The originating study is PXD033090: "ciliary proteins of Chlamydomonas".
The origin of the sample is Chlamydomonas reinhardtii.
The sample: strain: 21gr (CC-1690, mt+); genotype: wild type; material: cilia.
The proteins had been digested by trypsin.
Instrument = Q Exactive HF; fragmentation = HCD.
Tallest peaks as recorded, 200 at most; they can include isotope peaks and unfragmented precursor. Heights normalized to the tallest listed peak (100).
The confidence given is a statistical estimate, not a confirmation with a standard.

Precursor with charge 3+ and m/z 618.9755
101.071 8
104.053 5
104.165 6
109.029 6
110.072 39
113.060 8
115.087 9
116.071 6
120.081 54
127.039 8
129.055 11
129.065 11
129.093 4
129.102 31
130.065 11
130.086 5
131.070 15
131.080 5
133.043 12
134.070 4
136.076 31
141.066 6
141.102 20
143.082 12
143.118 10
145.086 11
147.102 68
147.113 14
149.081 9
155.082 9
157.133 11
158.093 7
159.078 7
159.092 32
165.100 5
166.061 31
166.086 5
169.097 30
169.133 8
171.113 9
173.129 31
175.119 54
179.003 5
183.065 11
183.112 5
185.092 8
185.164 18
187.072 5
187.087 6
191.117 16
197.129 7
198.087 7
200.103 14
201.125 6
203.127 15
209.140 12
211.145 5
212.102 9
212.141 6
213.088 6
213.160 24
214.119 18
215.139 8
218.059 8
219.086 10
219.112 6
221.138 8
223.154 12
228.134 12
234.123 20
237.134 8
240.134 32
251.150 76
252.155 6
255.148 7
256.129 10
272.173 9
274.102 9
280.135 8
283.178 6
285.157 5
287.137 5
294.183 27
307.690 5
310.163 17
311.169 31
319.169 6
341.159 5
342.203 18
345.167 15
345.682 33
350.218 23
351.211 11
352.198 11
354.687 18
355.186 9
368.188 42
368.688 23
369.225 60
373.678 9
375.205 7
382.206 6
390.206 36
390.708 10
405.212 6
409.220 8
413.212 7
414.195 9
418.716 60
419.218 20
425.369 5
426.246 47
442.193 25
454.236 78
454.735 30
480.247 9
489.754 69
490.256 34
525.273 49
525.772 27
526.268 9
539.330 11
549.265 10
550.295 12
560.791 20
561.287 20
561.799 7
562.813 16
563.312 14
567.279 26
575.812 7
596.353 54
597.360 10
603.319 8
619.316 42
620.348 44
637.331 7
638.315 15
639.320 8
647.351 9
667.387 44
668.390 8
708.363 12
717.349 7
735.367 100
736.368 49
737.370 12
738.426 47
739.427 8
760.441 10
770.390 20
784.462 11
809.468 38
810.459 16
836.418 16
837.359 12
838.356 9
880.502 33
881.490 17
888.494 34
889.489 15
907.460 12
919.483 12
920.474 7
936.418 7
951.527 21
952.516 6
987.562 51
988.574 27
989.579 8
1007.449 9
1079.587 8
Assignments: immonium Q at 101.071, immonium F at 120.081, y1-H2O at 129.102, y1-NH3 at 130.086, immonium C(cam) at 133.043, immonium Y at 136.076, a2 at 143.118, y1 at 147.113, b2 at 171.113, b3-H2O at 240.134, y2 at 294.183, y7²⁺ at 368.188, y7²⁺ 13C at 368.688, y3-H2O at 405.212, y4 at 480.247, b5 at 549.265, y5 at 567.279, y6 at 638.315, y6 13C at 639.320, y7-H2O at 717.349, y7 at 735.367, y7 13C at 736.368, y7 13C2 at 737.370, b8 at 837.359, b8 13C at 838.356, y9 at 919.483, b9 at 936.418
Best hit: IGSYQAC(+57.02)GVALPASGEFK
Certainty: 99%
Mass error: +3.5 ppm | Matched intensity: 19% | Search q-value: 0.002 | Source protein: Flagellar radial spoke protein 2 (RSP2, Q6UBQ3) | Location: 270-287 | Taxon: Chlamydomonas reinhardtii | Observed mass: 1853.905 Da | Order not shown by the fragments: I1-G2, S3-Q5, A6-G8, A10-L11, G15-E16